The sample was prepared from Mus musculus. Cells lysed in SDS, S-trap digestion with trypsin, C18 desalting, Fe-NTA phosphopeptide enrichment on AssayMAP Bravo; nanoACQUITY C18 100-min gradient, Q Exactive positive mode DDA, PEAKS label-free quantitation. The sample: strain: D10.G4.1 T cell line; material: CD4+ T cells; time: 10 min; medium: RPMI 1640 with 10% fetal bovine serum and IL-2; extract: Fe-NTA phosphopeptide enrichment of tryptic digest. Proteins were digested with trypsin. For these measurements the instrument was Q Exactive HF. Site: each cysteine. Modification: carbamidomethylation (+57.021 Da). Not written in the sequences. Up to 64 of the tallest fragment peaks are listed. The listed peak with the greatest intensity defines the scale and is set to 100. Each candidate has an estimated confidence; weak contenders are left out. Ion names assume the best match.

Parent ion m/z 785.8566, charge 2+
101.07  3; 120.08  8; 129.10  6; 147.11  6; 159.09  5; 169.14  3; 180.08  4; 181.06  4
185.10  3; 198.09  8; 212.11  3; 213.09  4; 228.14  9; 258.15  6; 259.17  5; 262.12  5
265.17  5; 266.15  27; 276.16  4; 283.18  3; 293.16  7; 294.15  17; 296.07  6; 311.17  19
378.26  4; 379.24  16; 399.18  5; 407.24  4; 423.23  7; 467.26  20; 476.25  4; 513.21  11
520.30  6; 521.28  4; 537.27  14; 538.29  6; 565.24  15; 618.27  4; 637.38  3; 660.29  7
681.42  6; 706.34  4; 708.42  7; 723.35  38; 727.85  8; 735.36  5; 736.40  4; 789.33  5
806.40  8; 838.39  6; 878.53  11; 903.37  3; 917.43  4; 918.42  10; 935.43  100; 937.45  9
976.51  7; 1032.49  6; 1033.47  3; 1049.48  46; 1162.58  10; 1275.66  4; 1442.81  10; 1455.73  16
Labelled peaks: 147.11 is y1; 276.16 is y2; 423.23 is y3; 537.27 is y4; 723.35 is y5; 838.39 is y6; 935.43 is y7; 1049.48 is y8; 1162.58 is y9; 1275.66 is y10; 296.07 is b2; 129.10 is y1-H2O; 258.15 is y2-H2O; 917.43 is y7-H2O; 198.09 is b2-H3PO4; 311.17 is b3-H3PO4; 538.29 is b5-H3PO4; 618.27 is b5-H2O; 101.07 is a1; 212.11 is int(NP); 228.14 is int(IN); 513.21 is int(NPDW); 789.33 is int(PDWNFE); 120.08 is imm F; 159.09 is imm W
Candidate: QS(ph)IINPDWNFEK
Est. probability: 0.99
Modifications: phosphorylation on S2
Formula: C68H100N17O24P
Calculated mass: 1569.6865 Da
Precursor mass error: +7.7 ppm
Intensity explained: 54%
Bonds covered: 10 of 11
Protein match: Vesicle-fusing ATPase (Nsf, P46460)
Protein positions: 206-217
Neutral mass: 1569.699 Da